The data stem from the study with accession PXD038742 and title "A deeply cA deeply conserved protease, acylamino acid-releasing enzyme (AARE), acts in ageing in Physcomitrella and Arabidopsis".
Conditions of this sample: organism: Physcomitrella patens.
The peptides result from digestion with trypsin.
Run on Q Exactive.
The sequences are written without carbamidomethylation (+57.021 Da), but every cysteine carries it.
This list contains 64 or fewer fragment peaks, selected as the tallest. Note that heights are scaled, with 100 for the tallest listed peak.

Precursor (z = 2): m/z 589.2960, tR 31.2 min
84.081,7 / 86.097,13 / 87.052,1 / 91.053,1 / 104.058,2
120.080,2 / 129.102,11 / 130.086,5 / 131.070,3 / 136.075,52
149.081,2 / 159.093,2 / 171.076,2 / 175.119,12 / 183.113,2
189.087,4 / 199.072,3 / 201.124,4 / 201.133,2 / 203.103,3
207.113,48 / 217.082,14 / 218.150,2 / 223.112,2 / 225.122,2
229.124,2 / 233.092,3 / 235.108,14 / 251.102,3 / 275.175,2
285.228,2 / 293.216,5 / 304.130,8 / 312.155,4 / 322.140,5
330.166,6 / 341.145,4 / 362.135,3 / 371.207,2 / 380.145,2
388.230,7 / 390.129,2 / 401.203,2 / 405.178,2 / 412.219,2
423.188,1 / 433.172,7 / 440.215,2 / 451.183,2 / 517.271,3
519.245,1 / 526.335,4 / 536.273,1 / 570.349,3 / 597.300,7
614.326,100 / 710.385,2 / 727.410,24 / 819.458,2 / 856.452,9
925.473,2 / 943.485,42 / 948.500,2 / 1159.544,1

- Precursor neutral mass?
  Taking the proton mass 1.00728 off the m/z and then multiplying by 2 gives 1176.577 Da.

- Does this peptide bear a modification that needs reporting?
  No modification to report.

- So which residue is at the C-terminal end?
  Arginine, R.

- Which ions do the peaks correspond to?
  175.12  y(1)
388.23  y(3)
517.27  y(4)
614.33  y(5)
727.41  y(6)
856.45  y(7)
943.49  y(8)
235.11  b(2)
322.14  b(3)
451.18  b(4)
371.21  y(3)-NH3
597.30  y(5)-NH3
710.39  y(6)-NH3
925.47  y(8)-H2O
304.13  b(3)-H2O
433.17  b(4)-H2O
207.11  a(2)
423.19  a(4)
189.09  internal-SE-CO
199.07  internal-SE-H2O
217.08  internal-SE
233.09  internal-YS-H2O
251.10  internal-YS
312.16  internal-SEL-H2O
330.17  internal-SEL
341.15  internal-PEN
362.14  internal-YSE-H2O
380.15  internal-YSE
440.22  internal-PENV
86.10  imm. L/I
136.08  imm. Y

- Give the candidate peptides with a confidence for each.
  AYSELPENVR
Est. probability: 99%
Next best: none in contention